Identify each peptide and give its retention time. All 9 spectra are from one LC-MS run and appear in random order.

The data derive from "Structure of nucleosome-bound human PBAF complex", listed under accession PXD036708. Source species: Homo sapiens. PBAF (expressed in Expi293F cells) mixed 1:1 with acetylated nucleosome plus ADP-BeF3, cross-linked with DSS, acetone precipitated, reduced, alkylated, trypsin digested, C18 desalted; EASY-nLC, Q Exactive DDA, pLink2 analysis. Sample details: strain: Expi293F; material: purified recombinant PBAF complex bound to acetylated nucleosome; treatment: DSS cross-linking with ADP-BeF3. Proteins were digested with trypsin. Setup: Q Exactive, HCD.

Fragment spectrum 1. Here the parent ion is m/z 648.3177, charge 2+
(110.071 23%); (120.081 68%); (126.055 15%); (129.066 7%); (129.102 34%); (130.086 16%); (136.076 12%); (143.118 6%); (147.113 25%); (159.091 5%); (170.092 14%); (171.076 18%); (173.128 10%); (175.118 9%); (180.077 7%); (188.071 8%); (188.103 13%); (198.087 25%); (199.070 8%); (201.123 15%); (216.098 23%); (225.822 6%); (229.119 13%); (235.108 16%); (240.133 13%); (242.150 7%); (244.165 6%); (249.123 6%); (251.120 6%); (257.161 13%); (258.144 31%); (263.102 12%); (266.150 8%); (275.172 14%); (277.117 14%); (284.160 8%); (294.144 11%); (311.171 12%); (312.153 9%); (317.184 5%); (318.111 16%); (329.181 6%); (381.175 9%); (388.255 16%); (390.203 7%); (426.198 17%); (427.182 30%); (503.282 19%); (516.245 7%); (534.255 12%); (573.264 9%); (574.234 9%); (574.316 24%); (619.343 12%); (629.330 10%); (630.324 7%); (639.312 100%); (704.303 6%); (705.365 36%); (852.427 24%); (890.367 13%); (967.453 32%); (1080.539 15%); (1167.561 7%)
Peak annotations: 147.113 y1 +K | 275.172 y2 +Q | 388.255 y3 +L | 503.282 y4 +D | 574.316 y5 +A | 705.365 y6 +M | 852.427 y7 +F | 967.453 y8 +D | 1080.539 y9 +I | 1167.561 y10 +S | 216.098 b2 +QS | 329.181 b3 +I | 129.102 y1-18 | 130.086 y1-17 | 257.161 y2-18 | 258.144 y2-17 | 198.087 b2-18 | 199.070 b2-17 | 311.171 b3-18 | 312.153 b3-17 | 426.198 b4-18 | 427.182 b4-17 | 573.264 b5-18 | 704.303 b6-18 | 890.367 b8-18 | 188.103 a2 | 639.312 parent-18(2+) | 173.128 int SI-28 | 201.123 int SI | 229.119 int ID | 235.108 int DF-28 | 242.150 int LQ | 263.102 int DF | 318.111 int MAD | 120.081 Imm-F
Possible peptides:
- QSIDFMADLQK | 99%
RT: 68.9 min

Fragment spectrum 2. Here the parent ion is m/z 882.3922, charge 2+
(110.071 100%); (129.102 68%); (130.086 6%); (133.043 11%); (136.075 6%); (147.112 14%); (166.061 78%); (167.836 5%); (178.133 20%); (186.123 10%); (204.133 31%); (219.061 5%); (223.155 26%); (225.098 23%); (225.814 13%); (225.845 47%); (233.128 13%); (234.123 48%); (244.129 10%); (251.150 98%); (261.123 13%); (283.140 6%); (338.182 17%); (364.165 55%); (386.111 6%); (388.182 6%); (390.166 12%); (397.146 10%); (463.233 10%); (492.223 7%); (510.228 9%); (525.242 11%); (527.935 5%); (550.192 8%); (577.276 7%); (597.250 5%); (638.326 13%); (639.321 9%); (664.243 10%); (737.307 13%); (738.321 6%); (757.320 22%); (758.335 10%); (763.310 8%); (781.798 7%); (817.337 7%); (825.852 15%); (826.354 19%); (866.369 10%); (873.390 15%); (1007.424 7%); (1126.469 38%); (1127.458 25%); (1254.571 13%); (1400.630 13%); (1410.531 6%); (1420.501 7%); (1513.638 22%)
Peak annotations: 147.112 y1 +K | 204.133 y2 +G | 364.165 y3 +C(+57.02) | 463.233 y4 +V | 577.276 y5 +N | 737.307 y6 +C(+57.02) | 1126.469 y9 +PYE | 1254.571 y10 +K | 1513.638 y13 +SGD | 757.320 y13(2+) | 825.852 y14(2+) +H | 251.150 b2 +IH | 338.182 b3 +S | 510.228 b5 +GD | 638.326 b6 +K | 1400.630 b12 | 129.102 y1-18 | 130.086 y1-17 | 186.123 y2-18 | 817.337 y14-17(2+) | 492.223 b5-18 | 223.155 a2 | 873.390 parent-18(2+) | 225.098 int HS | 233.128 int PY-28 | 244.129 int DK | 261.123 int PY | 388.182 int SGDK | 390.166 int PYE | 397.146 int HSGD | 664.243 int PYEC(+57.02)N | 763.310 int PYEC(+57.02)NV | 110.071 Imm-H | 133.043 Imm-C(cam) | 136.075 Imm-Y | 826.354 y14(2+) isotope
Possible peptides:
- IHSGDKPYEC(+57.02)NVC(+57.02)GK | 99%
RT: 15.0 min

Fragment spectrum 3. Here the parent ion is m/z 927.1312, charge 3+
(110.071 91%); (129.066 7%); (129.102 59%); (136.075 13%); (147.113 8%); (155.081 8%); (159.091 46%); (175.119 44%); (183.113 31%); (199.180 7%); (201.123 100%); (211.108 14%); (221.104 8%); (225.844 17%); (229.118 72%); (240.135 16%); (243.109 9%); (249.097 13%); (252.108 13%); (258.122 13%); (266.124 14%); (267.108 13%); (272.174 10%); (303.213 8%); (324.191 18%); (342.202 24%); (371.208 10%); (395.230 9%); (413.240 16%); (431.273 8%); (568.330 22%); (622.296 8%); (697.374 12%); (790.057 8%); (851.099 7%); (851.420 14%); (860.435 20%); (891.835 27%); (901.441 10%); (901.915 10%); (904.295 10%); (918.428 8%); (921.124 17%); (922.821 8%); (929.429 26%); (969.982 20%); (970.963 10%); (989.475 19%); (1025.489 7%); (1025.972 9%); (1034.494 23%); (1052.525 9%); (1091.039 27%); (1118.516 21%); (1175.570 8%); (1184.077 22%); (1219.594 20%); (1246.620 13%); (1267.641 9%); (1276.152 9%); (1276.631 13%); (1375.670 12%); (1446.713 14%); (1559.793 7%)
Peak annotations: 175.119 y1 +R | 303.213 y2 +K | 431.273 y3 +Q | 568.330 y4 +H | 697.374 y5 +E | 860.435 y6 +Y | 989.475 y7 +E | 1118.516 y8 +E | 1246.620 y9 +K | 1375.670 y10 +E | 1446.713 y11 +A | 1559.793 y12 +L | 901.441 y14(2+) +NQ | 969.982 y15(2+) +H | 1034.494 y16(2+) +E | 1091.039 y17(2+) +L | 1184.077 y18(2+) +W | 1219.594 y19(2+) +A | 1276.152 y20(2+) +L | 851.099 y20(3+) | 229.118 b2 +EV | 342.202 b3 +L | 413.240 b4 +A | 1025.489 y16-18(2+) | 1025.972 y16-17(2+) | 1175.570 y18-17(2+) | 1267.641 y20-17(2+) | 211.108 b2-18 | 324.191 b3-18 | 395.230 b4-18 | 201.123 a2 | 921.124 parent-18(3+) | 243.109 int NQ | 249.097 int EH-18 | 252.108 int HN | 258.122 int AW | 266.124 int HQ | 267.108 int EH | 371.208 int LAW | 110.071 Imm-H | 136.075 Imm-Y | 159.091 Imm-W
Possible peptides:
- EVLAWLEHNQLAEKEEYEHQKR | 99%
RT: 48.9 min

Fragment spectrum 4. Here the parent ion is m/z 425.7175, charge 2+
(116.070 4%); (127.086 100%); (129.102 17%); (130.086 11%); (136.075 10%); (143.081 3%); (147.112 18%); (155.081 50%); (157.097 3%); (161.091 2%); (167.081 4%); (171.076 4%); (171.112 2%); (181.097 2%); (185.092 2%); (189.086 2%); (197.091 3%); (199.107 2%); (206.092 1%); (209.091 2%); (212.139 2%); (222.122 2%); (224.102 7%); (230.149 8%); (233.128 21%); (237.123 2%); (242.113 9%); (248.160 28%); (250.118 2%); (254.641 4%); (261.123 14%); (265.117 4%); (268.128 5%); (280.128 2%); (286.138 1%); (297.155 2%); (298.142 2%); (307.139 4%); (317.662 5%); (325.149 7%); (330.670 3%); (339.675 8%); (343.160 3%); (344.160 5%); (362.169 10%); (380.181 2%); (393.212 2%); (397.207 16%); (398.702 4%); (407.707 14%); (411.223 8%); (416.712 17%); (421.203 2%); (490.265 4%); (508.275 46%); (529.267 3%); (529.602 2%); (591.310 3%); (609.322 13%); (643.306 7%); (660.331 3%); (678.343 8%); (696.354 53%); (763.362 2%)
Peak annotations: 147.112 y1 +K | 248.160 y2 +T | 411.223 y3 +Y | 508.275 y4 +P | 254.641 y4(2+) | 609.322 y5 +T | 696.354 y6 +S | 397.207 y7(2+) +P | 155.081 b2 +GP | 242.113 b3 +S | 343.160 b4 +T | 129.102 y1-18 | 130.086 y1-17 | 230.149 y2-18 | 393.212 y3-18 | 490.265 y4-18 | 591.310 y5-18 | 678.343 y6-18 | 339.675 y6-18(2+) | 224.102 b3-18 | 325.149 b4-18 | 127.086 a2 | 416.712 parent-18(2+) | 157.097 int PS-28 | 161.091 int ST-28 | 167.081 int PS-18 | 171.076 int ST-18 | 171.112 int TP-28 | 181.097 int TP-18 | 185.092 int PS | 189.086 int ST | 199.107 int TP | 233.128 int PY-28 | 237.123 int YT-28 | 261.123 int PY | 265.117 int YT | 268.128 int PST-18 | 286.138 int PST | 344.160 int TPY-18 | 362.169 int TPY | 136.075 Imm-Y
Possible peptides:
- GPSTPYTK | 99%
RT: 14.2 min

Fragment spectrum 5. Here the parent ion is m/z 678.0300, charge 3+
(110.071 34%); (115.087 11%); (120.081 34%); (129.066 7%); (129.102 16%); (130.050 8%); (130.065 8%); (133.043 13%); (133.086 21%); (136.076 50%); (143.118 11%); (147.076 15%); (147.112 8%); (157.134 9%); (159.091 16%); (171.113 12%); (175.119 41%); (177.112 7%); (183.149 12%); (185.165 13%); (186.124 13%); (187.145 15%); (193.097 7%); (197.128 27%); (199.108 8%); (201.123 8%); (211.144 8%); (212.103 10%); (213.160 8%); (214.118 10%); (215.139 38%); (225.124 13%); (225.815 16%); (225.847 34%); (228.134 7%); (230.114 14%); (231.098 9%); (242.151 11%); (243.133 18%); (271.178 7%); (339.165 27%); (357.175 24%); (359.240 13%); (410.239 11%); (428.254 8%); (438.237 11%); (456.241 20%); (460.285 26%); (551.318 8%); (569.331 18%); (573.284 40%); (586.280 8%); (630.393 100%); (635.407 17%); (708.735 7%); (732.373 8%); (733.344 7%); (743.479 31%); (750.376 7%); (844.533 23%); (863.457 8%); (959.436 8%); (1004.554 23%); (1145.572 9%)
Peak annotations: 175.119 y1 +R | 359.240 y3 +AL | 460.285 y4 +T | 630.393 y6 +GL | 743.479 y7 +L | 844.533 y8 +T | 1004.554 y9 +C(+57.02) | 732.373 y13(2+) | 243.133 b2 +EL | 357.175 b3 +N | 456.241 b4 +V | 569.331 b5 +I | 271.178 y2-17 | 225.124 b2-18 | 339.165 b3-18 | 438.237 b4-18 | 551.318 b5-18 | 215.139 a2 | 143.118 int LG-28 | 171.113 int LG | 185.165 int VI-28 | 186.124 int NV-28 | 212.103 int TQ-18 | 213.160 int VI | 214.118 int NV | 228.134 int LN | 230.114 int TQ | 231.098 int TE | 133.043 Imm-C(cam)
Possible peptides:
- ELNVITETQC(+57.02)TLGLTALR | 99%
RT: 104.0 min

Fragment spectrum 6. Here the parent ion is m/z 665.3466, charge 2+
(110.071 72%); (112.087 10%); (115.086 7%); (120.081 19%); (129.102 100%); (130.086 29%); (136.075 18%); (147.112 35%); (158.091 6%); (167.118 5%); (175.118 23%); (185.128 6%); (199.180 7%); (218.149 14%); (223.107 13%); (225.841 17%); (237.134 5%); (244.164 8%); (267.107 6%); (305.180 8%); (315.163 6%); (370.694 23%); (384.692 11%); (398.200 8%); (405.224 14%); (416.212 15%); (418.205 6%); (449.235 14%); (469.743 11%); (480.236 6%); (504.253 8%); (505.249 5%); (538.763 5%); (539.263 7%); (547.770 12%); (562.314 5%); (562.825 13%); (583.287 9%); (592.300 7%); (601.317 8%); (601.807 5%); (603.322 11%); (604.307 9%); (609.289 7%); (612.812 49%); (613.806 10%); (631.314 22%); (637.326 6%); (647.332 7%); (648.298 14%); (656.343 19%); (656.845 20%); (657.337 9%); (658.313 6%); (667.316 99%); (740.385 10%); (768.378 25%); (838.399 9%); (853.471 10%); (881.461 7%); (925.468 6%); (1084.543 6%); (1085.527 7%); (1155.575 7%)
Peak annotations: 147.112 y1 +K | 218.149 y2 +A | 305.180 y3 +S | 449.235 y5 +GS | 562.314 y6 +L | 925.468 y9 +PEH | 405.224 b3 +FTR | 631.314 b5 +PE | 768.378 b6 +H | 384.692 b6(2+) | 881.461 b7 +L | 469.743 b8(2+) +G | 592.300 b11(2+) +SSA | 129.102 y1-18 | 130.086 y1-17 | 504.253 b9-18(2+) | 547.770 b10-18(2+) | 583.287 b11-18(2+) | 603.322 a5 | 740.385 a6 | 656.343 parent-18(2+) | 110.071 Imm-H | 112.087 Imm-R-17 | 120.081 Imm-F | 656.845 parent-18(2+) isotope
Possible peptides:
- FTRPEHLGSSAK | 99%
RT: 14.3 min

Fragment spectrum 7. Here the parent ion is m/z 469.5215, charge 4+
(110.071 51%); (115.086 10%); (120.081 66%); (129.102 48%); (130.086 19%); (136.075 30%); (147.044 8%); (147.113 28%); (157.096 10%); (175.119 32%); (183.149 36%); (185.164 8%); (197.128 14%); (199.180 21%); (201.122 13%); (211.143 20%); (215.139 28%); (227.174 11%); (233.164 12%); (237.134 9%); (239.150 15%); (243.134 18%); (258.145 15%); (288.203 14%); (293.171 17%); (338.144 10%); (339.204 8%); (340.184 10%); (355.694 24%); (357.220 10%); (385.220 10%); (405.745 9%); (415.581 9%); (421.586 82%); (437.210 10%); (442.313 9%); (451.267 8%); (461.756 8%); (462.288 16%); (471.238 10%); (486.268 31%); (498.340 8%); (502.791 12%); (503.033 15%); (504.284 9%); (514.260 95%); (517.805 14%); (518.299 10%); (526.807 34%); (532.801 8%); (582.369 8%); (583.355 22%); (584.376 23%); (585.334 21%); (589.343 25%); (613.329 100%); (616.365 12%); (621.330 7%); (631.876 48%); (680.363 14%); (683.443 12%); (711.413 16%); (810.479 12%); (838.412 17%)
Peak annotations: 147.113 y1 +K | 582.369 y5 | 711.413 y6 +E | 810.479 y7 +V | 405.745 y7(2+) | 462.288 y8(2+) +L | 526.807 y9(2+) +E | 583.355 y10(2+) +L | 631.876 y11(2+) +P | 421.586 y11(3+) | 385.220 b3 +VRE | 514.260 b4 +E | 613.329 b5 +V | 355.694 b6(2+) +P | 129.102 y1-18 | 130.086 y1-17 | 517.805 y9-18(2+) | 518.299 y9-17(2+) | 239.150 b2-17 | 120.081 b2-17(2+) | 357.220 a3 | 486.268 a4 | 585.334 a5 | 183.149 int PL-28 | 197.128 int VP | 211.143 int PL | 215.139 int LE-28 | 237.134 int HV | 243.134 int LE | 338.144 int EAH | 340.184 int PLE | 437.210 int VEAH | 110.071 Imm-H
Possible peptides:
- VREEVPLELVEAHVKK | 99%
RT: 48.5 min

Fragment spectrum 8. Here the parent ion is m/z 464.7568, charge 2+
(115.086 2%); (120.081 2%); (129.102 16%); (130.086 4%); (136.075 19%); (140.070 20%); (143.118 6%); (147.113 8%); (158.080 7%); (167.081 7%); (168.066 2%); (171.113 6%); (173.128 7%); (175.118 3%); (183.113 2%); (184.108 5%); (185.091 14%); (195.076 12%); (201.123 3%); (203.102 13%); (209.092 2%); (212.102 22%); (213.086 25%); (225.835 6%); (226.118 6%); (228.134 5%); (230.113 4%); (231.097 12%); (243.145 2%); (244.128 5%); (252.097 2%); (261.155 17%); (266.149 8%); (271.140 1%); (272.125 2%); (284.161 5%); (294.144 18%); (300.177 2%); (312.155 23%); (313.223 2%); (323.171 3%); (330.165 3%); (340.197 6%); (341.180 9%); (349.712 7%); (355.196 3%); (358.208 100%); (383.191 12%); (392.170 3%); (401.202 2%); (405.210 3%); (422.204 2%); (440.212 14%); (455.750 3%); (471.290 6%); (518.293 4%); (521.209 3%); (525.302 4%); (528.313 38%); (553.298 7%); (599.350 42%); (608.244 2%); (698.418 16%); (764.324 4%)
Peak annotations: 147.113 y1 +K | 261.155 y2 +N | 358.208 y3 +P | 471.290 y4 +I | 528.313 y5 +G | 599.350 y6 +A | 300.177 y6(2+) | 698.418 y7 +V | 349.712 y7(2+) | 231.097 b2 +ET | 330.165 b3 +V | 401.202 b4 +A | 129.102 y1-18 | 130.086 y1-17 | 243.145 y2-18 | 244.128 y2-17 | 340.197 y3-18 | 341.180 y3-17 | 213.086 b2-18 | 312.155 b3-18 | 383.191 b4-18 | 440.212 b5-18 | 553.298 b6-18 | 203.102 a2 | 455.750 parent-18(2+) | 143.118 int VA-28 | 171.113 int VA | 173.128 int TV-28 | 183.113 int TV-18 | 184.108 int PN-28 | 201.123 int TV | 212.102 int PN | 228.134 int VAG
Possible peptides:
- ETVAGIPNK | 99%
RT: 24.3 min

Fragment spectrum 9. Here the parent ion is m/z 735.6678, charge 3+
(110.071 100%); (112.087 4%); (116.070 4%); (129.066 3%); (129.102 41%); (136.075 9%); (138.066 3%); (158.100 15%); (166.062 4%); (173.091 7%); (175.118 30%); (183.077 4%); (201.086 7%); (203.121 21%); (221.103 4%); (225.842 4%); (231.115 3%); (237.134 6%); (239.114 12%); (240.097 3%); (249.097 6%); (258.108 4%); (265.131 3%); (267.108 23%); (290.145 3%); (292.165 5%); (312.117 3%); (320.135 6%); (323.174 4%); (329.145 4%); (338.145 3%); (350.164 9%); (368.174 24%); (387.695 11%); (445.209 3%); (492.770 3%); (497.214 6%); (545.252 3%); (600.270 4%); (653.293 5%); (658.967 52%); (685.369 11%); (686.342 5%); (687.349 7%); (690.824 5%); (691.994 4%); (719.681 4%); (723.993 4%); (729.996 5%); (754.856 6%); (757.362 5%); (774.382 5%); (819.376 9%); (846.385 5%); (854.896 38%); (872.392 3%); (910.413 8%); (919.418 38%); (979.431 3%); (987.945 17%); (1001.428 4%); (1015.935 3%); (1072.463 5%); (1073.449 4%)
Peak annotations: 175.118 y1 +R | 290.145 y2 +D | 323.174 y5(2+) +AQR | 774.382 y6 +E | 387.695 y6(2+) | 445.209 y7(2+) +D | 545.252 y9(2+) +AE | 690.824 y11(2+) +YK | 754.856 y12(2+) +Q | 819.376 y13(2+) +E | 854.896 y14(2+) +A | 919.418 y15(2+) +E | 987.945 y16(2+) +H | 658.967 y16(3+) | 231.115 b2 +MV | 368.174 b3 +H | 497.214 b4 +E | 1015.935 b17(2+) | 757.362 y6-17 | 1001.428 y8-17 | 1072.463 y9-17 | 846.385 y14-17(2+) | 910.413 y15-18(2+) | 979.431 y16-17(2+) | 350.164 b3-18 | 203.121 a2 | 729.996 parent-17(3+) | 173.091 int EA-28 | 183.077 int EA-18 | 201.086 int EA | 237.134 int VH | 239.114 int HE-28 | 240.097 int EQ-18 | 249.097 int HE-18 | 258.108 int EQ | 267.108 int HE | 292.165 int YK | 320.135 int HEA-18 | 329.145 int AEQ | 338.145 int HEA | 110.071 Imm-H | 112.087 Imm-R-17 | 136.075 Imm-Y
Possible peptides:
- MVHEAEQYKAEDEAQRDR | 99%
RT: 15.5 min